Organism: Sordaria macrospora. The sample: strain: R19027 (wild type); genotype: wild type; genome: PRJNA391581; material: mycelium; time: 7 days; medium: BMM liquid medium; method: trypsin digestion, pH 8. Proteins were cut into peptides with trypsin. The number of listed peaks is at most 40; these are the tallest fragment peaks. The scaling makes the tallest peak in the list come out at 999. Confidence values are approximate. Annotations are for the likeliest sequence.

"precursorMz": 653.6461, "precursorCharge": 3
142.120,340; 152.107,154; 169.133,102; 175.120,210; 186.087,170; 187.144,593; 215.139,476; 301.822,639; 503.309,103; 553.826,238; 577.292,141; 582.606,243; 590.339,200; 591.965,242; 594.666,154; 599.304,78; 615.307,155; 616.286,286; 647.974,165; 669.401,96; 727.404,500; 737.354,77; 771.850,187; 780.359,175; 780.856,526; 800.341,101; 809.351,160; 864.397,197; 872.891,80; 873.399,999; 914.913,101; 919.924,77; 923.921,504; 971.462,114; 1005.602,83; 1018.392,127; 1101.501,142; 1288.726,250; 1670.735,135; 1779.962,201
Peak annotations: 187.144 a2; 215.139 b2; 590.339 y4; 616.286 b6; 647.974 precursor-NH3^3+; 727.404 y5; 771.850 y12-NH3^2+; 780.359 y12^2+; 864.397 y14-NH3^2+; 872.891 y14^2+; 914.913 y15-NH3^2+; 971.462 y7; 1670.735 y13-NH3
Peptide: LTGQSEDKEEDHTWRK, 90%
Modified residues: none
Error: +1.8 ppm
Matched intensity: 34%
Bonds covered: 6 of 15
Taxon: Sordaria macrospora
Residues the ladder does not order: L1-T2, G3-Q4, S5-E6, D7-E9, E10-D11, T13-K16